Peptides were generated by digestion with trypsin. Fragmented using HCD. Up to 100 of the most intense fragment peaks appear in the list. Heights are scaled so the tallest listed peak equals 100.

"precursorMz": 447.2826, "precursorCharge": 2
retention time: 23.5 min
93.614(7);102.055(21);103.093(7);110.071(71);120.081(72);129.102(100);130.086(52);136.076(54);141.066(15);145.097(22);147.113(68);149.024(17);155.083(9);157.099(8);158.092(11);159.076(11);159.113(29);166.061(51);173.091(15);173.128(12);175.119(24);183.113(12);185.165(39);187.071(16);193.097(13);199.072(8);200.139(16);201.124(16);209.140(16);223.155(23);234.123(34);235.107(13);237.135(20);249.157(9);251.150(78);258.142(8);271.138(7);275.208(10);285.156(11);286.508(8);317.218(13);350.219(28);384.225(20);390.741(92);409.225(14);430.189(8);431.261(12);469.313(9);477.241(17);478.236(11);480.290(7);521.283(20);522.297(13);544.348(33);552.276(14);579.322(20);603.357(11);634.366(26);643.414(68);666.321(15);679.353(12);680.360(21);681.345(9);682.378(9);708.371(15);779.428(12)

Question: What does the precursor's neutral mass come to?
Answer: That works out to 892.551 Da: (m/z − 1.00728) × 2.

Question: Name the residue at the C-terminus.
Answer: Lysine, K.

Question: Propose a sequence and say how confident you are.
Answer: LHVLNGIK (99%)

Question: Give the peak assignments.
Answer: 147.113 (y_1), 317.218 (y_3), 431.261 (y_4), 544.348 (y_5), 643.414 (y_6), 390.741 (y_7(2+)), 251.150 (b_2), 350.219 (b_3), 634.366 (b_6), 129.102 (y_1-H2O), 130.086 (y_1-NH3), 223.155 (a_2), 285.156 (internal-LNG), 384.225 (internal-VLNG), 110.071 (imm(H))

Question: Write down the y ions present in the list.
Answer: y1, y3, y4, y5, y6 and y7.